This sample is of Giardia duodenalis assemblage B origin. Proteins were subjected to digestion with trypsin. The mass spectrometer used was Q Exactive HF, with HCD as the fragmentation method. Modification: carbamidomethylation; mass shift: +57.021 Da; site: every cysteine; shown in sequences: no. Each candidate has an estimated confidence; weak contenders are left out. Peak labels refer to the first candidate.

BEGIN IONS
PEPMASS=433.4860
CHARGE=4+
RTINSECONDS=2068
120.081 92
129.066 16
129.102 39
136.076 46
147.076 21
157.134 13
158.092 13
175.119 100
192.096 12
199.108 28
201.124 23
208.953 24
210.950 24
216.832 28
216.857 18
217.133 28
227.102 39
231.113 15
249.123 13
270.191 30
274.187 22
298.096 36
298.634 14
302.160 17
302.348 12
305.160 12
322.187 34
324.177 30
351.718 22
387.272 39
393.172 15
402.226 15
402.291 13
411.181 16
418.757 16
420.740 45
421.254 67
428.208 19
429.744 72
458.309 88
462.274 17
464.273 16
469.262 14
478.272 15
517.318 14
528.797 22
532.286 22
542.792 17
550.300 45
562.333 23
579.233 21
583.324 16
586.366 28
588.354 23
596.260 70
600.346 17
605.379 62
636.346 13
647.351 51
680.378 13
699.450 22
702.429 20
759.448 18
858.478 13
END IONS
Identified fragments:
| m/z | ion |
|---|---|
| 175.12 | y(1) +R |
| 322.19 | y(2) +F |
| 421.25 | y(3) +V |
| 550.30 | y(4) +E |
| 647.35 | y(5) +P |
| 324.18 | y(5)^2+ |
| 270.19 | b(2) +RL |
| 583.32 | b(5) +PSE |
| 858.48 | b(7) +KF |
| 429.74 | b(7)^2+ |
| 478.27 | b(8)^2+ +P |
| 542.79 | b(9)^2+ +E |
| 158.09 | y(1)-NH3 |
| 305.16 | y(2)-NH3 |
| 532.29 | y(4)-H2O |
| 420.74 | b(7)-H2O^2+ |
| 469.26 | b(8)-H2O^2+ |
| 120.08 | immonium F |
First choice: RLPSEKFPEPEVFR, probability 99%
Modified residues: none; Monoisotopic mass: 1729.9152 Da; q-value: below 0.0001; From protein: LSU ribosomal protein L18AE (QR46_4148, A0A132NPC7); Organism: Giardia duodenalis; Residues whose order the peaks leave open: R1-L2, P3-E5, K6-F7